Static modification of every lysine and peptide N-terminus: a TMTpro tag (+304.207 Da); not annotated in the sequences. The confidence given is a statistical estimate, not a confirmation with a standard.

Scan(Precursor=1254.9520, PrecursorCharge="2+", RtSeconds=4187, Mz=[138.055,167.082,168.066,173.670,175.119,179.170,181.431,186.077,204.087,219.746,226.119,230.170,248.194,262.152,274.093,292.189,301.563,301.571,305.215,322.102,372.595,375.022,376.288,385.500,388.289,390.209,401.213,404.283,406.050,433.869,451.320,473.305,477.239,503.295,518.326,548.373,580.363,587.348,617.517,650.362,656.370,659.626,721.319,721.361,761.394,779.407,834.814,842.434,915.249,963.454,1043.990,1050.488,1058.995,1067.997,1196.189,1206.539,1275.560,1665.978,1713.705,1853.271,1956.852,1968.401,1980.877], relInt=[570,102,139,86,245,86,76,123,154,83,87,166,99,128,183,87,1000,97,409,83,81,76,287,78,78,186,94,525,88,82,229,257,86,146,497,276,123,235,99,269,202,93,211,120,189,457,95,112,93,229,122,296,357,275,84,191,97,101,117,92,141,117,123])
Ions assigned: 175.12 is y(1), 262.15 is y(2), 390.21 is y(3), 503.30 is y(4), 650.36 is y(5), 779.41 is y(6), 404.28 is b(1), 518.33 is b(2), 761.39 is y(6)-H2O, 963.45 is y(8)-H3PO4, 1206.54 is y(11)-H3PO4, 587.35 is b(3)-H3PO4, 376.29 is a(1), 305.22 is tag ion
Call: VNS(ph)S(ph)GES(ph)GGES(ph)DEFLQSR
Conf.: 98%
Chemical formula: C83[13C]7H146N24[15N]2O49P4; Monoisotopic mass: 2507.8858 Da; Matched intensity: 34%; Backbone bonds with an ion: 8 of 17; Protein match: Eukaryotic translation initiation factor 5B (Eif5b, Q05D44); Position in protein: 181-198; Organism: Mus musculus; Order not fixed by the main ion series: S3-D12

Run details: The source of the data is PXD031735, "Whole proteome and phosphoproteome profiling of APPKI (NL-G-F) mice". The biological source of the sample is Mus musculus. Experimental condition: material: brain. Protein digestion was performed with trypsin. Run on Q Exactive HF, fragmented with HCD.